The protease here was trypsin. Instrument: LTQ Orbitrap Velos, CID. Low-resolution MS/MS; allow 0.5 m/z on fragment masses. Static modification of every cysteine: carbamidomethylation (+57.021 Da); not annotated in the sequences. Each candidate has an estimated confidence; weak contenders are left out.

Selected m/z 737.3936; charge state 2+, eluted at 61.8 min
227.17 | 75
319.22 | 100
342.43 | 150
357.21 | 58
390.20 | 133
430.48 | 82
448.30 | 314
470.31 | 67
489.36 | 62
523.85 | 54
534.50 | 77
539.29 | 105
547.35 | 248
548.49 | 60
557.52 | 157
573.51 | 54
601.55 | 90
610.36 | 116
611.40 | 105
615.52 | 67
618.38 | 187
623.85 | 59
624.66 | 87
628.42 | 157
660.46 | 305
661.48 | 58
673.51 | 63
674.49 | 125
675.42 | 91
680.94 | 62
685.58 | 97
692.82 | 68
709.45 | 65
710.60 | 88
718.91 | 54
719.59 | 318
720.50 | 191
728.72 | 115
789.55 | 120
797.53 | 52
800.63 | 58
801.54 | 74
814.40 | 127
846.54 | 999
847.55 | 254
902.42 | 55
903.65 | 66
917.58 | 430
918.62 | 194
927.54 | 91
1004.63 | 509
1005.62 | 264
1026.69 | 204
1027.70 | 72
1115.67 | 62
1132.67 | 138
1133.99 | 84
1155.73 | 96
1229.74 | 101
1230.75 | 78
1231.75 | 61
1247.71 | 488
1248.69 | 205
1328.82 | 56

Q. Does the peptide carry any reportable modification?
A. Nope.

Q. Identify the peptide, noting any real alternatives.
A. {"LLDQSAGEIVETAK": "confident, 99%"}

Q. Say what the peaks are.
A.
ion	m/z
y3	319.22
y4	448.30
y5	547.35
y6	660.46
y7	789.55
y8	846.54
y9	917.58
y10	1004.63
y11	1132.67
y12	1247.71
y12^2	624.66
y13^2	680.94
b2	227.17
b3	342.43
b4	470.31
b5	557.52
b6	628.42
b7	685.58
b8	814.40
b9	927.54
b10	1026.69
b11	1155.73
y11-NH3	1115.67
y12-H2O	1229.74
y12-H2O^2	615.52
b5-H2O	539.29
b6-H2O	610.36
b8-NH3	797.53
precursor-H2O^2	728.72
y5 M+1	548.49
y6 M+1	661.48
y8 M+1	847.55
y9 M+1	918.62
y10 M+1	1005.62
b10 M+1	1027.70
y12 M+1	1248.69